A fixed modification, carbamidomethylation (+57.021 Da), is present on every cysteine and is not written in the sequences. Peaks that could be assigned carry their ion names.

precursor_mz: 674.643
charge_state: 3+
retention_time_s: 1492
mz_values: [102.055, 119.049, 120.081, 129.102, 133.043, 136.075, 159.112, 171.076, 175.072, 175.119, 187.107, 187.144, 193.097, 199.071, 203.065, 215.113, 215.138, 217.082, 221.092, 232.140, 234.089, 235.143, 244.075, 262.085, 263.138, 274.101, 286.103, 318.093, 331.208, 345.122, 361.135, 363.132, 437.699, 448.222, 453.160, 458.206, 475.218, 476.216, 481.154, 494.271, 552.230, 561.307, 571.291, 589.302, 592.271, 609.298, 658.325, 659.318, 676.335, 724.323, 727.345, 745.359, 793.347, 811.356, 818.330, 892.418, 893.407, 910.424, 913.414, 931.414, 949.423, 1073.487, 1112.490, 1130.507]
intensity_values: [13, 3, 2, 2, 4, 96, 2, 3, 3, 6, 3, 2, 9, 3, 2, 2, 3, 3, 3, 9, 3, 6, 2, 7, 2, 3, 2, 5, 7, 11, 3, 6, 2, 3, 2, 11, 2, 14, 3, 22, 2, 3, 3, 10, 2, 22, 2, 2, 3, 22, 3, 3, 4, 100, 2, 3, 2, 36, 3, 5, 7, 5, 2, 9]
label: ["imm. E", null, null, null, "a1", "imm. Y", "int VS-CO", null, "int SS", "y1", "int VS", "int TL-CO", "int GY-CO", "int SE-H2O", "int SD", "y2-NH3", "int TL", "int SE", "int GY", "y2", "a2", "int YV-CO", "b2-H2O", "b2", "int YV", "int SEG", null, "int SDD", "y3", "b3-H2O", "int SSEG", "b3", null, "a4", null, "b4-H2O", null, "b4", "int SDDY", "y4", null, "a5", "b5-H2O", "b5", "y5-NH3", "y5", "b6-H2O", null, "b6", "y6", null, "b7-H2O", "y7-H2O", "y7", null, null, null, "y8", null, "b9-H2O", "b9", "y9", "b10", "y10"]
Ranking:
1. CTTLISSEGYVSDDYVGR [almost certain]
Modifications: only the fixed ones | Molecular formula: C85H132N22O33S | Calculated mass: 2020.9048 Da | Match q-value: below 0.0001

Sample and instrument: The proteins were cleaved with trypsin. Run on Orbitrap Exploris 480.